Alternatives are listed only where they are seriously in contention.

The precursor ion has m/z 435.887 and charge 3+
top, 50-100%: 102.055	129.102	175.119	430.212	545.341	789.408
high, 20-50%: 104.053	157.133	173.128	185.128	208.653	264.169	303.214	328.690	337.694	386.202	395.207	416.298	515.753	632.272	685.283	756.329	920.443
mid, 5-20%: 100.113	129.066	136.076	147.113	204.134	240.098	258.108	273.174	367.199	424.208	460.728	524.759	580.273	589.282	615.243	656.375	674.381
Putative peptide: KEQMN[Deamidated]EELKR
Estimated confidence: near certain, 99%
Monoisotopic mass: 1304.6395 Da; Matched intensity: 70%; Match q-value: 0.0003; Protein match: Potassium voltage-gated channel subfamily B member 1 (Kcnb1, Q03717); Protein positions: 141-150; Species: Mus musculus; Observed mass: 1304.639 Da; Order not shown by the fragments: none
Interpreted peaks: {"430.21": "precursor-NH3 3+", "102.06": "imm. E", "545.34": "y(4)", "789.41": "y(6)", "175.12": "y(1)", "416.30": "y(3)", "328.69": "y(5)-H2O 2+", "264.17": "y(4)-H2O 2+", "303.21": "y(2)", "515.75": "y(8)-H2O 2+", "104.05": "imm. M", "337.69": "y(5) 2+", "395.21": "y(6) 2+", "632.27": "b(5)", "386.20": "b(3)", "208.65": "y(3) 2+", "920.44": "y(7)", "258.11": "int(EQ)", "240.10": "int(EQ-H2O)", "460.73": "y(7) 2+", "674.38": "y(5)", "580.27": "y(9)-H2O 2+", "524.76": "y(8) 2+", "589.28": "y(9) 2+", "615.24": "b(5)-NH3", "273.17": "y(4) 2+", "656.38": "y(5)-H2O"}

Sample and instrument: The biological material was derived from Mus musculus. Sample details: material: brain. Peptides were produced with trypsin as the protease. Spectra from Q Exactive.